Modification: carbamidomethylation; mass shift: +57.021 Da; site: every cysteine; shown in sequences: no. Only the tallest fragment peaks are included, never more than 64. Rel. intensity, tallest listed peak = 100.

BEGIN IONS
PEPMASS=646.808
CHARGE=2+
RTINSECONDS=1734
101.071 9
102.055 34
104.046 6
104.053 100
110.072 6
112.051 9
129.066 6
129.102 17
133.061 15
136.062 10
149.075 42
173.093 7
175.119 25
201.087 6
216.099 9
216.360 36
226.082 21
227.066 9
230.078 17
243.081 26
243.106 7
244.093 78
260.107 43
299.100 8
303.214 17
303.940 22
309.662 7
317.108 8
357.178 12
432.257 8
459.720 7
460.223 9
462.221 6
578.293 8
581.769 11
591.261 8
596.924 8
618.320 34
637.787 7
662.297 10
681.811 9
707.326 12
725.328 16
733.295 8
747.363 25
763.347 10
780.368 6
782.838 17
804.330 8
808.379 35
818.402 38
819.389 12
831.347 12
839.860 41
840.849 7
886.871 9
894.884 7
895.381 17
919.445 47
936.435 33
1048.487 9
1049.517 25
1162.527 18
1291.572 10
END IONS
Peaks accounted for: [(175.119, "y1"), (578.293, "y5"), (707.326, "y6"), (808.379, "y7"), (936.435, "y8"), (1049.517, "y9"), (244.093, "b2"), (357.178, "b3"), (460.223, "y4-17"), (459.720, "y8-18^2+"), (226.082, "b2-18"), (227.066, "b2-17"), (216.099, "a2"), (101.071, "imm Q"), (102.055, "imm E")]
Peptide: DQIQTETSSQR
Reliability: 99%
Elemental formula: C50H85N17O23 | Monoisotopic mass: 1291.6004 Da | Bonds covered: 6 of 10 | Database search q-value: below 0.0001 | Protein's organism: Mus musculus | Observed mass: 1291.601 Da | Order not shown by the fragments: D1-Q2, T7-Q10
Likely co-fragmented peptide: MQNDSAENETAEGEEKR (3+), giving b2 260.107, y2 303.214, y3 432.257, y5 618.320, y6 747.363, y7 818.402, y8 919.445, y9 1048.487, y10 1162.527, y11 1291.572

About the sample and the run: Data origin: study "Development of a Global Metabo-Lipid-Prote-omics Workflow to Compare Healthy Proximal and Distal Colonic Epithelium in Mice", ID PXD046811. Taxonomy: Mus musculus. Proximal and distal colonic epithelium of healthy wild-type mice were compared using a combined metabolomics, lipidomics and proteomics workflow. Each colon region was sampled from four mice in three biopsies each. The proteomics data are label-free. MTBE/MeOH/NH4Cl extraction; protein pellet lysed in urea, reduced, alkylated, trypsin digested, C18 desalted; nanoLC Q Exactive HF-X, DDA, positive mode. Sample conditions: genotype: wild type; health: healthy. The peptides come from proteins digested with trypsin. Tandem mass spectra were obtained on Q Exactive HF-X by means of HCD fragmentation.